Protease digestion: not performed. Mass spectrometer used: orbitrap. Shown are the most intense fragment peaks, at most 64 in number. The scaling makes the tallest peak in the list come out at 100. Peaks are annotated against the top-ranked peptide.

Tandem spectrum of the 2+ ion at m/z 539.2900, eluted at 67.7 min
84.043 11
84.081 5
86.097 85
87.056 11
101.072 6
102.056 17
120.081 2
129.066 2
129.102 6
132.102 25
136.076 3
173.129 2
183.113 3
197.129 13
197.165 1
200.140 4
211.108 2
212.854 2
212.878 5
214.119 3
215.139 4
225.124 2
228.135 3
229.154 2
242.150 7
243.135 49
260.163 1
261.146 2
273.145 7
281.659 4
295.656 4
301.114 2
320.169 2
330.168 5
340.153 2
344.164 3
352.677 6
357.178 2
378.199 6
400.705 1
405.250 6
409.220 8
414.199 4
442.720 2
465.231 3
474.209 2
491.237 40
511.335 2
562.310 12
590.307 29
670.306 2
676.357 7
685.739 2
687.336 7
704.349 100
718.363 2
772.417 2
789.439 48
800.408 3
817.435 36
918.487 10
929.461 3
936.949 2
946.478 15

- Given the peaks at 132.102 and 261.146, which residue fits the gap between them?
  Gap 129.044: glutamate (E), residue mass 129.043.

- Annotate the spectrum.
  132.102 = y1 +L | 261.146 = y2 +E | 320.169 = b2 +RY | 491.237 = b4 +GN | 590.307 = b5 +V | 295.656 = b5++ | 704.349 = b6 +N | 352.677 = b6++ | 817.435 = b7 +L | 409.220 = b7++ | 946.478 = b8 +E | 243.135 = y2-H2O | 474.209 = b4-NH3 | 344.164 = b6-NH3++ | 800.408 = b7-NH3 | 400.705 = b7-NH3++ | 465.231 = b8-NH3++ | 562.310 = a5 | 676.357 = a6 | 789.439 = a7 | 918.487 = a8 | 200.140 = NL-CO internal | 214.119 = NV internal | 228.135 = NL internal | 357.178 = NLE internal | 84.043 = immonium E-H2O | 86.097 = immonium L/I | 87.056 = immonium N | 102.056 = immonium E | 136.076 = immonium Y

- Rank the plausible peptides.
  {"RYGNVNLEL": "99%"}

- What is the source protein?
  Zinc finger protein 654 (ZNF654, Q8IZM8), residues 146 to 154.